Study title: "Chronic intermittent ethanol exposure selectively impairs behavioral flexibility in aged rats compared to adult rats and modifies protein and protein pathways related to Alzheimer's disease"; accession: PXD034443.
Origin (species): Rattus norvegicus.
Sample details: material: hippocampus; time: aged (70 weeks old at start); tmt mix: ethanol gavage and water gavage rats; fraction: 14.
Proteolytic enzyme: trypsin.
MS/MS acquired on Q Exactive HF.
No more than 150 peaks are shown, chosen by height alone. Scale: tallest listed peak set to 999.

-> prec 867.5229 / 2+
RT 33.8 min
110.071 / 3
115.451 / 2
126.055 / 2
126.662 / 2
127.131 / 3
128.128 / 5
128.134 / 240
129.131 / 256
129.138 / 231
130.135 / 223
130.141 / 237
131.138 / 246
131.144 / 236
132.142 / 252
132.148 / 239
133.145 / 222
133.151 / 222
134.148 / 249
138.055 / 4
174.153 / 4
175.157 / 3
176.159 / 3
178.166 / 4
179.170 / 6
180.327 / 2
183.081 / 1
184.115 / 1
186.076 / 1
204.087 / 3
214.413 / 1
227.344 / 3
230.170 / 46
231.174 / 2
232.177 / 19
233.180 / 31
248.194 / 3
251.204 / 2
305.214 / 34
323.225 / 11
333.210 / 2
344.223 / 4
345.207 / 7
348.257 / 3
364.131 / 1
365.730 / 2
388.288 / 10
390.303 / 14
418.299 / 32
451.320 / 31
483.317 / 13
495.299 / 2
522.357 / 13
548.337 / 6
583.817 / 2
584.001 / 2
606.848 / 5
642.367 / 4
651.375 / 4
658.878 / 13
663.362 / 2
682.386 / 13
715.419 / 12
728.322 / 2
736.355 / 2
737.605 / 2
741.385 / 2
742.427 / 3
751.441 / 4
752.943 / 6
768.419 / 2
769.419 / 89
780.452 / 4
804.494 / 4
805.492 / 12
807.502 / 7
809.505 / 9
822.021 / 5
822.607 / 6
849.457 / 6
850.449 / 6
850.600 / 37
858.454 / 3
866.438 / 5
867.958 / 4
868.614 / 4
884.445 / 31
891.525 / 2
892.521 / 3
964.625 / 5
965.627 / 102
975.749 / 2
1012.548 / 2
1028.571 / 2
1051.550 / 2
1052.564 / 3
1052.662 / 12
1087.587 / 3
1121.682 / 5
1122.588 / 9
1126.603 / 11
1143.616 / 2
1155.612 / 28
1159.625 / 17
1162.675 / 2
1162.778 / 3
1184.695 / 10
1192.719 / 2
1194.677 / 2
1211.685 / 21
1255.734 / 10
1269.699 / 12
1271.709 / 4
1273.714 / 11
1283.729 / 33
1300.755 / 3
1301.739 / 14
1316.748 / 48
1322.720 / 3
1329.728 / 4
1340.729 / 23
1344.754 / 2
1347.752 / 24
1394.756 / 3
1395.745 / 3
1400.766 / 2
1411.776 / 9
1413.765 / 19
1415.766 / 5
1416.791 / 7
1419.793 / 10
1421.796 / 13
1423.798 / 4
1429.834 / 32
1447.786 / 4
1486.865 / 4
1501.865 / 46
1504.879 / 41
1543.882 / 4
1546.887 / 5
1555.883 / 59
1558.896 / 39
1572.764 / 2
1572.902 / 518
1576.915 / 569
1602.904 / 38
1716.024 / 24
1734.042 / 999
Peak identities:
451.32,y1 +K[TMTpro]
522.36,y2 +A
682.39,y3 +C[Carbamidomethyl]
769.42,y4 +S
884.45,y5 +D
1316.75,y6 +K[TMTpro]
658.88,y6 2+
418.30,b1 +[TMTpro]-I
850.60,b2 +K[TMTpro]
965.63,b3 +D
1052.66,b4 +S
606.85,b5 2+ +C[Carbamidomethyl]
1283.73,b6 +A
642.37,b6 2+
1194.68,b5-H2O
390.30,a1
822.61,a2
1255.73,a6
1734.04,parent
305.21,intact tag
127.13,reporter ion
128.13,reporter ion
128.13,reporter ion
129.13,reporter ion
129.14,reporter ion
130.14,reporter ion
130.14,reporter ion
131.14,reporter ion
131.14,reporter ion
132.14,reporter ion
132.15,reporter ion
133.15,reporter ion
133.15,reporter ion
134.15,reporter ion
Candidate sequences: {"[TMTpro]-IK[TMTpro]DSC[Carbamidomethyl]AK[TMTpro]": 0.90}
PTMs: a TMTpro tag on the N-terminus, a TMTpro tag on K2, carbamidomethylation on C5 and a TMTpro tag on K7; Formula: C57[13C]21H135N13[15N]6O21S; Mass error: -0.9 ppm; Explained intensity: 69%